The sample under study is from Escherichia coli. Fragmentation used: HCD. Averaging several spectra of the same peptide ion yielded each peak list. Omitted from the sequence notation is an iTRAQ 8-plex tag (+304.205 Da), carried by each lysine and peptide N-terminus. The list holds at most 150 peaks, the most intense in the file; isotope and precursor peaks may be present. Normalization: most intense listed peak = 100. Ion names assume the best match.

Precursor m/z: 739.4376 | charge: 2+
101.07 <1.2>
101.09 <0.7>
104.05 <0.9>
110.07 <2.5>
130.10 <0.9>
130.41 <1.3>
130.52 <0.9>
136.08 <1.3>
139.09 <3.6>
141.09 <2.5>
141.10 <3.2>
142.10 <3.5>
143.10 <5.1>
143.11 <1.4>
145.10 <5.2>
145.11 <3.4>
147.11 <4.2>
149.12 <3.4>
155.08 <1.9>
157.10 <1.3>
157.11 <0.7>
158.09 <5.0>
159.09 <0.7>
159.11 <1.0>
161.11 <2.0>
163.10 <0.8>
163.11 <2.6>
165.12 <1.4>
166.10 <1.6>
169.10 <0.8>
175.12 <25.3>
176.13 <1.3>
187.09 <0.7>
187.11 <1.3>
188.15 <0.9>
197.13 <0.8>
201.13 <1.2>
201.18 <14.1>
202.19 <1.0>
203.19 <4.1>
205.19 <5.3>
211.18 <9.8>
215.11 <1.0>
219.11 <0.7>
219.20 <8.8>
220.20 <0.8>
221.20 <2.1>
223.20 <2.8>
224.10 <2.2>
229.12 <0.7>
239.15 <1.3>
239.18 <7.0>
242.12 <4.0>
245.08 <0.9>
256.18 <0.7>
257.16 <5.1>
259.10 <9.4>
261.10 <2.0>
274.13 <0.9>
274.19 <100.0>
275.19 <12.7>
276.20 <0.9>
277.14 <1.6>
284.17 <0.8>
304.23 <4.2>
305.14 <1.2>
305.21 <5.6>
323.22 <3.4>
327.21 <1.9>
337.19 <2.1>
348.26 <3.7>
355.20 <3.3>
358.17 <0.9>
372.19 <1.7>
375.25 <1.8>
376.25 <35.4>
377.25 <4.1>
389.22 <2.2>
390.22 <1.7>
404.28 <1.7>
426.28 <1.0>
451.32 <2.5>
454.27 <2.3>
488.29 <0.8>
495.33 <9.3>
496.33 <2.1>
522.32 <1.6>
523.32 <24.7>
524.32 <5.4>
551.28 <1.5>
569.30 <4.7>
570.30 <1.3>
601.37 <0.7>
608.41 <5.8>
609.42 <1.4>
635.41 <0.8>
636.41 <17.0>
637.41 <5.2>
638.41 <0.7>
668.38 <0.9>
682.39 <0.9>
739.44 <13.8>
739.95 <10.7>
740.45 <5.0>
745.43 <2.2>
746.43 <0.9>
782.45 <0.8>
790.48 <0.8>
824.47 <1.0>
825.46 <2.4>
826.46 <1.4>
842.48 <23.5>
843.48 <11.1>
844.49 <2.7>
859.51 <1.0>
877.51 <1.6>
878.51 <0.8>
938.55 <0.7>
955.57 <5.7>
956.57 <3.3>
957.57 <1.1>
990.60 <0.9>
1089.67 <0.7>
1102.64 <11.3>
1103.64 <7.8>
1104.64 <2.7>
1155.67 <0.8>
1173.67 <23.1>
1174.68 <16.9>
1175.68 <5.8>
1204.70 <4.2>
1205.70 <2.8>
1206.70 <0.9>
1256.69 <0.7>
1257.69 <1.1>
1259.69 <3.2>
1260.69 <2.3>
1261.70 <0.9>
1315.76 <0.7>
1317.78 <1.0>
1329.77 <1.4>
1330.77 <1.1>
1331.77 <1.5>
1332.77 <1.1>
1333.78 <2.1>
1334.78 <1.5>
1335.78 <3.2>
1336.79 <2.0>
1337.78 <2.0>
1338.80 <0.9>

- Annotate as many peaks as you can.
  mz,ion
155.08,int(PG)
157.11,y1-H2O
158.09,y1-NH3
175.12,y1
176.13,y1 iso1
187.11,int(VD-CO)
201.13,int(SL)
215.11,int(VD)
224.10,int(PGS-H2O)
242.12,int(PGS)
256.18,y2-H2O
257.16,y2-NH3
274.19,y2
275.19,y2 iso1
276.20,y2 iso2
305.21,whole tag
348.26,a1
355.20,int(LPGS)
372.19,y3-NH3
376.25,b1
377.25,b1 iso1
389.22,y3
454.27,int(PGSLV)
488.29,y4
495.33,a2
496.33,a2 iso1
523.32,b2
524.32,b2 iso1
569.30,int(PGSLVD)
570.30,int(PGSLVD) iso1
601.37,y5
608.41,a3
609.42,a3 iso1
636.41,b3
637.41,b3 iso1
638.41,b3 iso2
739.44,parent 2+
739.95,parent 2+ iso1
740.45,parent 2+ iso2
745.43,y7
746.43,y7 iso1
790.48,b5
824.47,y8-H2O
825.46,y8-NH3
826.46,y8-NH3 iso1
842.48,y8
843.48,y8 iso1
844.49,y8 iso2
859.51,b6-H2O
877.51,b6
878.51,b6 iso1
938.55,y9-NH3
955.57,y9
956.57,y9 iso1
957.57,y9 iso2
990.60,b7
1089.67,b8
1102.64,y10
1103.64,y10 iso1
1104.64,y10 iso2
1204.70,b9
1205.70,b9 iso1
1206.70,b9 iso2

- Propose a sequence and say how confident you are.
  AFLPGSLVDVR 0.99